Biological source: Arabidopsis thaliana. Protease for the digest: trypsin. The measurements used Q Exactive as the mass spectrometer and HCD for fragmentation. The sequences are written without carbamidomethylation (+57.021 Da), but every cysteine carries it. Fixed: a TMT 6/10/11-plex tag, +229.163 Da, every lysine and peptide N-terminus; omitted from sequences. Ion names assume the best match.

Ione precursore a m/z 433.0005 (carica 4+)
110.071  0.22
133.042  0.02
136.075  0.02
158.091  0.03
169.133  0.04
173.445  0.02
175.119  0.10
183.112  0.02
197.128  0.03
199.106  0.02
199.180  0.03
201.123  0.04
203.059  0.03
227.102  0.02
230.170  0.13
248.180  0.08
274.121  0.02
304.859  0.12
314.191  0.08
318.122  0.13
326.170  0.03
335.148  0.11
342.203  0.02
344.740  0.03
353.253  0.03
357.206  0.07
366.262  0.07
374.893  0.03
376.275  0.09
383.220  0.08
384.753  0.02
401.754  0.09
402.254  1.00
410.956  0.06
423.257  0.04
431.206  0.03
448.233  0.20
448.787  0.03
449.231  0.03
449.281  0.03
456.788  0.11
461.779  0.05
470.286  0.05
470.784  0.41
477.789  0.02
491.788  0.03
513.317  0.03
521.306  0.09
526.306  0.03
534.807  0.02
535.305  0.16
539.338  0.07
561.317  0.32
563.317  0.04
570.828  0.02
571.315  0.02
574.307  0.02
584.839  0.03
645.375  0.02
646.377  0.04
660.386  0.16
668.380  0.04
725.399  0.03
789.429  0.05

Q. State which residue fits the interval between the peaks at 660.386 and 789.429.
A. The gap amounts to 129.043; the matching residue is glutamate (E) at residue mass 129.043.

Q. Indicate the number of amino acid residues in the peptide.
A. It contains 10 residues.

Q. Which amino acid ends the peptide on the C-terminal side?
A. Arginine, R.

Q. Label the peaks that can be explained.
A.
- 175.119: y1
- 335.148: y2
- 448.233: y3
- 561.317: y4
- 660.386: y5
- 789.429: y6
- 344.740: b2²⁺
- 402.254: b3²⁺
- 470.784: b4²⁺
- 314.191: b4³⁺
- 535.305: b5²⁺
- 357.206: b5³⁺
- 584.839: b6²⁺
- 158.091: y1-NH3
- 318.122: y2-NH3
- 431.206: y3-NH3
- 461.779: b4-H2O²⁺
- 274.121: int IC
- 342.203: int EVL
- 110.071: immonium H
- 133.042: immonium C(cam)
- 230.170: whole tag

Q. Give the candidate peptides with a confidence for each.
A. TKDHEVLICR (confidence 99%)

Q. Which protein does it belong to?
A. Polyribonucleotide nucleotidyltransferase 1, chloroplastic (PNP1, Q8GZQ3), residues 167 to 176; the same sequence is also encoded elsewhere (other genes: 4).

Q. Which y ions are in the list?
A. y1, y2, y3, y4, y5 and y6.

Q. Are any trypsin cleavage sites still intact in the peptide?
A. Yes; the enzyme missed 1, after K2.

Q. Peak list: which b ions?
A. b2, b3, b4, b5 and b6.